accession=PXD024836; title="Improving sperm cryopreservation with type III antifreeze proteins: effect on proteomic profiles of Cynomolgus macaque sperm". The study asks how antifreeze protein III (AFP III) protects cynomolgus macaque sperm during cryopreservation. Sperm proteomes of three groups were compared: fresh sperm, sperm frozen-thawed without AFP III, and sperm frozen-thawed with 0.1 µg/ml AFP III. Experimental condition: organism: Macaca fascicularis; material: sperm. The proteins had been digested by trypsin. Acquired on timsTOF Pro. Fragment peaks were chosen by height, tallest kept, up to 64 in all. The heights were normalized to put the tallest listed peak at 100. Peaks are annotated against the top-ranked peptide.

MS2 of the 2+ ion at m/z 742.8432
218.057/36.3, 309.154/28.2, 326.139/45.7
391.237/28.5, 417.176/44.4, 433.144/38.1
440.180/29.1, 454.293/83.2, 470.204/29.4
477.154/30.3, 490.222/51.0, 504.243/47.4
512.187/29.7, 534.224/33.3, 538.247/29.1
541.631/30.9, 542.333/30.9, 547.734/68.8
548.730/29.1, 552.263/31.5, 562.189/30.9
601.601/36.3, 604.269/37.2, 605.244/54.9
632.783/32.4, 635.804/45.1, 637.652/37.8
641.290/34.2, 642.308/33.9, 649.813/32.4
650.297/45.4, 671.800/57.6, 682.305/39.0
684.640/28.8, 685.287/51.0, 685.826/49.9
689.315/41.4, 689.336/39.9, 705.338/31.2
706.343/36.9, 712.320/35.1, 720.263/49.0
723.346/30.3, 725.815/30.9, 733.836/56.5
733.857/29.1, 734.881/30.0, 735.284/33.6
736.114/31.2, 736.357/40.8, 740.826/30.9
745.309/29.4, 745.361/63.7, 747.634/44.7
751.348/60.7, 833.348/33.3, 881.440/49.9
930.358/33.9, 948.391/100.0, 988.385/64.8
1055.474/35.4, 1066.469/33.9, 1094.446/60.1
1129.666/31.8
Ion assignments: 391.237 [y3], 642.308 [y10 2+], 685.826 [y11 2+], 605.244 [b6], 720.263 [b7], 833.348 [b8], 417.176 [b8 2+], 1094.446 [b10], 547.734 [b10 2+], 604.269 [b11 2+], 705.338 [y12-H2O 2+], 930.358 [b9-NH3], 1066.469 [a10], 733.836 [parent-H2O 2+], 490.222 [internal DINF]
Proposed sequence: GGSHEHDINFLMK, almost certain, 99%
Modifications: none
Chemical formula: C64H97N19O20S
Precursor error: -10.7 ppm
Bond coverage: 7 of 12
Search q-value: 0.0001
Order not shown by the fragments: H4-H6, N9-F10, M12-K13